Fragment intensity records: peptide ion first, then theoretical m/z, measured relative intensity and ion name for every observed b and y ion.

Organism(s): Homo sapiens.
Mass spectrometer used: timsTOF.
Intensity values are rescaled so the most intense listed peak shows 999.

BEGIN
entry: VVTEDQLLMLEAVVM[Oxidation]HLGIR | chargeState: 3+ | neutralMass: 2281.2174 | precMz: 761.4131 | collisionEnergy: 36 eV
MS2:
(288.203 327) = y2+|(300.192 406) = b3+|(345.224 466) = y3+|(421.239 527) = y7++|(458.309 194) = y4+|(506.292 884) = y9++|(544.261 666) = b5+|(570.813 569) = y10++|(595.367 363) = y5+|(627.355 720) = y11++
(672.320 418) = b6+|(692.876 557) = y12++|(742.403 351) = y6+|(749.418 757) = y13++|(785.404 357) = b7+|(805.960 254) = y14++|(841.471 333) = y7+|(898.488 406) = b8+|(927.502 642) = y16++|(940.540 509) = y8+
(992.024 581) = y17++|(1011.577 200) = y9+|(1029.529 303) = b9+|(1042.548 999) = y18++|(1054.560 375) = b19++|(1092.082 490) = y19++|(1140.619 715) = y10+|(1142.613 315) = b10+|(1253.703 254) = y11+|(1342.692 279) = b12+
(1384.744 466) = y12+
END

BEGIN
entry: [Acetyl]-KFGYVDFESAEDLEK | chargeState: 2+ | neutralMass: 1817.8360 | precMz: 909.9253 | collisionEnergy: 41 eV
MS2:
(375.203 999) = b3+|(389.239 658) = y3+|(504.266 658) = y4+|(538.266 376) = b4+|(637.334 410) = b5+|(704.346 461) = y6+|(752.361 683) = b6+|(1028.472 427) = b8+|(1067.489 461) = y9+|(1182.516 410) = y10+
(1430.611 410) = b12+
END

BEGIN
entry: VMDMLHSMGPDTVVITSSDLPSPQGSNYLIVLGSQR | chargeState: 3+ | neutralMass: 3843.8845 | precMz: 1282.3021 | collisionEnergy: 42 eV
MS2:
(303.178 494) = y2+|(346.143 414) = b3+|(447.231 840) = y4+|(477.184 375) = b4+|(560.315 959) = y5+|(590.268 216) = b5+|(659.383 443) = y6+|(707.812 607) = b13++|(757.346 738) = b14++|(766.415 500) = y14++
(772.468 494) = y7+|(813.888 698) = b15++|(858.457 505) = y16++|(864.412 272) = b16++|(885.552 585) = y8+|(914.999 999) = y17++|(945.399 556) = b8+|(1002.421 142) = b9+|(1008.957 698) = b19++|(1016.029 272) = y19++
(1048.615 312) = y9+|(1059.545 500) = y20++|(1065.499 687) = b20++|(1110.069 800) = y21++|(1157.542 511) = b22++|(1162.658 318) = y10+|(1166.611 715) = y22++|(1214.500 227) = b11+|(1298.608 227) = b25++|(1306.711 403) = y12+
(1399.146 329) = b27++|(1422.243 233) = y27++|(1480.677 278) = b28++|(1531.823 358) = y14+|(1537.219 312) = b29++|(1593.761 187) = b30++|(1643.296 250) = b31++|(1699.838 272) = b32++
END

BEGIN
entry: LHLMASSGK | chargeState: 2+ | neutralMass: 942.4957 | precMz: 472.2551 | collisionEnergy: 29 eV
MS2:
(204.134 101) = y2+|(251.150 170) = b2+|(291.166 158) = y3+|(364.234 206) = b3+|(378.198 406) = y4+|(449.235 344) = y5+|(495.275 89) = b4+|(566.312 87) = b5+|(580.276 481) = y6+|(653.344 117) = b6+
(693.360 999) = y7+|(740.376 113) = b7+|(797.397 96) = b8+|(830.419 228) = y8+
END

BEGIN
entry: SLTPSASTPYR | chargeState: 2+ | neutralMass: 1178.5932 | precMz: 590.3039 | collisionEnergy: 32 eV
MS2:
(302.171 169) = b3+|(435.235 233) = y3+|(536.283 180) = y4+|(557.293 178) = b6+|(623.315 241) = y5+|(644.325 169) = b7+|(694.352 394) = y6+|(745.373 500) = b8+|(781.384 999) = y7+|(878.437 685) = y8+
(979.484 250) = y9+
END

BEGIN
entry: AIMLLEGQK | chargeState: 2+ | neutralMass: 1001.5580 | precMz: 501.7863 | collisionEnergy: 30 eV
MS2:
(316.169 564) = b3+|(332.193 471) = y3+|(429.253 238) = b4+|(461.235 745) = y4+|(574.320 290) = y5+|(671.380 186) = b6+|(687.404 999) = y6+|(728.401 368) = b7+|(818.444 952) = y7+|(856.460 528) = b8+
(931.528 248) = y8+
END

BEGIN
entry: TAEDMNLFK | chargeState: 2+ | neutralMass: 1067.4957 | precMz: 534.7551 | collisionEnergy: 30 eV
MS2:
(294.181 516) = y2+|(302.135 394) = b3+|(407.265 248) = y3+|(417.162 572) = b4+|(521.308 225) = y4+|(652.349 294) = y5+|(662.245 192) = b6+|(767.376 857) = y6+|(775.329 195) = b7+|(896.418 999) = y7+
(922.398 185) = b8+|(967.455 278) = y8+
END

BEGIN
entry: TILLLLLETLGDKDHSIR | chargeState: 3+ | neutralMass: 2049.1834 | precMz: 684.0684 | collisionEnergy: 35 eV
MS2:
(215.139 543) = b2+|(328.223 524) = b3+|(378.212 460) = y6++|(441.307 450) = b4+|(512.294 553) = y4+|(554.391 460) = b5+|(571.302 999) = y10++|(627.321 847) = y5+|(635.823 646) = y11++|(692.365 602) = y12++
(748.907 583) = y13++|(755.416 470) = y6+|(805.449 955) = y14++|(861.991 500) = y15++|(870.443 294) = y7+|(909.602 206) = b8+|(918.533 975) = y16++|(927.464 367) = y8+|(1040.548 328) = y9+|(1141.596 196) = y10+
(1270.639 318) = y11+|(1383.723 289) = y12+|(1609.891 245) = y14+
END

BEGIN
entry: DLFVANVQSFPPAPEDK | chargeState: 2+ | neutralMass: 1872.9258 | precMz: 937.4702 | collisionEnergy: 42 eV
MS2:
(376.187 548) = b3+|(475.255 862) = b4+|(488.235 999) = y4+|(546.292 548) = b5+|(656.325 607) = y6+|(753.378 519) = y7+|(759.404 725) = b7+|(887.462 568) = b8+|(1115.537 911) = y10+|(1121.563 480) = b10+
(1218.615 509) = b11+|(1399.685 500) = y13+
END

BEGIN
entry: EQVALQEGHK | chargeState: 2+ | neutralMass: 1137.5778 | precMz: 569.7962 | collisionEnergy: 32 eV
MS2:
(341.193 479) = y3+|(357.177 591) = b3+|(428.214 780) = b4+|(470.236 579) = y4+|(541.298 999) = b5+|(598.294 910) = y5+|(711.378 384) = y6+|(782.416 969) = y7+|(855.421 290) = b8+|(881.484 674) = y8+
(992.480 284) = b9+|(1009.543 331) = y9+
END

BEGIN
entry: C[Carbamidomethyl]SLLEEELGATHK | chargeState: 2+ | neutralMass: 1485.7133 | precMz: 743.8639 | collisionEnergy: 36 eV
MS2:
(284.172 695) = y2+|(361.154 999) = b3+|(385.219 251) = y3+|(456.257 675) = y4+|(474.238 324) = b4+|(513.278 582) = y5+|(603.281 404) = b5+|(626.362 450) = y6+|(884.447 569) = y8+|(1013.490 794) = y9+
(1126.574 675) = y10+
END

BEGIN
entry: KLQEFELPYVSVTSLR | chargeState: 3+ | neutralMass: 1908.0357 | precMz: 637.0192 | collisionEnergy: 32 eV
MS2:
(370.245 353) = b3+|(375.235 112) = y3+|(476.283 552) = y4+|(493.271 462) = b8++|(499.287 195) = b4+|(511.287 501) = y9++|(567.830 263) = y10++|(575.351 123) = y5+|(624.337 202) = b10++|(646.356 620) = b5+
(662.383 999) = y6+|(761.452 415) = y7+|(775.398 332) = b6+|(888.483 480) = b7+|(924.515 137) = y8+|(1021.568 180) = y9+|(1148.599 278) = b9+|(1247.667 234) = b10+
END